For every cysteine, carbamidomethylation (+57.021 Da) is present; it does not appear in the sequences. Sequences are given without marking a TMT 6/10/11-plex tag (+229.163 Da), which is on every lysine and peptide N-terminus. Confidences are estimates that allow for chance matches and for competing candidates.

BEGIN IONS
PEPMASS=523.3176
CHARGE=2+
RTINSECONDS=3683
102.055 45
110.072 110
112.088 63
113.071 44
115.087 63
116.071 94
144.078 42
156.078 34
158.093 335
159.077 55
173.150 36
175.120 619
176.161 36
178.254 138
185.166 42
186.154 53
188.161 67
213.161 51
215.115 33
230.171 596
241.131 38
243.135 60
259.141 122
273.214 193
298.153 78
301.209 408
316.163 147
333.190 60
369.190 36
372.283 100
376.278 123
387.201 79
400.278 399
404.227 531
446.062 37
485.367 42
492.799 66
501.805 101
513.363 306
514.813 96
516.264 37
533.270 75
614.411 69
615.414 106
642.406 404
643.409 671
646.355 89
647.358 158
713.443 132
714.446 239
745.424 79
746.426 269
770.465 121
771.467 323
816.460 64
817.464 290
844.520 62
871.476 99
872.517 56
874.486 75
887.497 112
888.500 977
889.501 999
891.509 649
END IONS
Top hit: AVLEAGTR
Estimated probability: 99%
Competing matches: none found
Mods: only the fixed ones
Formula: C42[13C]4H81N12[15N]O14
Share of listed intensity explained: 43%
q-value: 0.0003
Species: Desulfitobacterium hafniense
Measured neutral mass: 1044.621 Da
Order taken from the database: none
Peak annotations:
mz,ion
175.120,y1
333.190,y3
404.227,y4
533.270,y5
646.355,y6
745.424,y7
301.209,b1
400.278,b2
513.363,b3
642.406,b4
713.443,b5
770.465,b6
158.093,y1-NH3
259.141,y2-NH3
316.163,y3-NH3
387.201,y4-NH3
273.214,a1
372.283,a2
485.367,a3
614.411,a4
102.055,E immonium
112.088,R-NH3 immonium
230.171,intact tag

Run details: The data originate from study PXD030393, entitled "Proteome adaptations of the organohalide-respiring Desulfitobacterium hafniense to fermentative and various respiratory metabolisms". The sample was sourced from Desulfitobacterium hafniense DCB-2. Sample details: strain: DCB-2; material: cells; extract: OFF-Gel peptide fraction; fraction: 05. The digesting enzyme was trypsin. Spectra were acquired by HCD fragmentation; the instrument was Orbitrap Fusion Lumos.